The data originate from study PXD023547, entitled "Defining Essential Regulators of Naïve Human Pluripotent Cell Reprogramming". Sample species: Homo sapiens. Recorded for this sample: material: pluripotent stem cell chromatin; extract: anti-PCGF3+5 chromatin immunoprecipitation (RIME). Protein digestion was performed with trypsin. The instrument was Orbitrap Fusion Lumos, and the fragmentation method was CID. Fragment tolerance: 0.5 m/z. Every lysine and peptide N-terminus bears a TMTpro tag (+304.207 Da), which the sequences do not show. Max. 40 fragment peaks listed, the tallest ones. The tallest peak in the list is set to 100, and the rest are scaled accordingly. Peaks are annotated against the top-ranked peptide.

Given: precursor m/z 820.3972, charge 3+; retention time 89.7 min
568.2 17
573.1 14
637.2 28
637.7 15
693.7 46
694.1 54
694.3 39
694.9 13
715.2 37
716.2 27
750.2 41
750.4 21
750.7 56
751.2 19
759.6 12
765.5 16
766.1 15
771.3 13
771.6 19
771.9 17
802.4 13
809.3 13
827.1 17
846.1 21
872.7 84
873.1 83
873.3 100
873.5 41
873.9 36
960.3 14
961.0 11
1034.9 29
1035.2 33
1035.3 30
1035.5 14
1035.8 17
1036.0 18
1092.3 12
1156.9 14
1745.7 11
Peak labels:
873.3  b12 2+
750.7  b10 2+
694.1  b9 2+
715.2  y6
1035.2  b15 2+
846.1  y7
960.3  y8
1156.9  b17 2+
1092.3  b16 2+
Possible peptides:
- DQQSAFYEILNMPNLNEE: 60%
- something else: 40%
Precursor neutral mass: 2458.170 Da